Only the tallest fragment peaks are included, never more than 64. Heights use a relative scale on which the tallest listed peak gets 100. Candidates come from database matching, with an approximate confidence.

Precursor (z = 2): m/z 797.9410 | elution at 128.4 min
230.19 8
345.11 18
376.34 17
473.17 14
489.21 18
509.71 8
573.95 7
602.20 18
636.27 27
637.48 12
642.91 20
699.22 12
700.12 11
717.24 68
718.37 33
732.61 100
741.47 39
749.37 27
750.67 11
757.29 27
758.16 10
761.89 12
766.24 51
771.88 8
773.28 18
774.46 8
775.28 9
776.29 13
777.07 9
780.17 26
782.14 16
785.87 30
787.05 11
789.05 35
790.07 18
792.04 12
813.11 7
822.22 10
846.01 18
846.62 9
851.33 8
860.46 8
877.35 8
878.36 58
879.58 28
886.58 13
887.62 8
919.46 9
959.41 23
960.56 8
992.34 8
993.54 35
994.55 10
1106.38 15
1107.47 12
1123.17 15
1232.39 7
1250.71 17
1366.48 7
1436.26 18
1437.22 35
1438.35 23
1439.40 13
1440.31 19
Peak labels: 489.21 [y2+ +K(+229.16)L]; 636.27 [y3+ +F]; 749.37 [y4+ +I]; 878.36 [y5+ +E]; 993.54 [y6+ +D]; 1250.71 [y8+ +QE]; 345.11 [b1+ +(+229.16)-D]; 473.17 [b2+ +Q]; 602.20 [b3+ +E]; 717.24 [b4+ +D]; 959.41 [b6+ +EI]; 1106.38 [b7+ +F]; 732.61 [b8++ +K(+229.16)]; 860.46 [y5-H2O+]; 699.22 [b4-H2O+]; 789.05 [prec-H2O++]; 718.37 [b4+ M+1]; 960.56 [b6+ M+1]; 994.55 [y6+ M+1]; 1107.47 [b7+ M+1]
Proposed peptide: (+229.16)-DQEDEIFK(+229.16)L
How sure: 0.99
Calculated monoisotopic mass: 1593.8656 Da
Error: +1.2 ppm
Bonds covered: 8 of 8
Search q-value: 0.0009
Precursor neutral mass: 1593.867 Da

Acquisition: Species listed for the study: Homo sapiens and Mus musculus. The sample: material: hippocampus; tmt channels: Ubqln2 knockout and wild type littermates mixed; method: TMT10-plex SPS-MS3, Orbitrap Fusion; fraction: 7. Peptides were produced with trypsin as the protease. Frag. method: CID. Expect fragment mass errors of up to 0.5 m/z.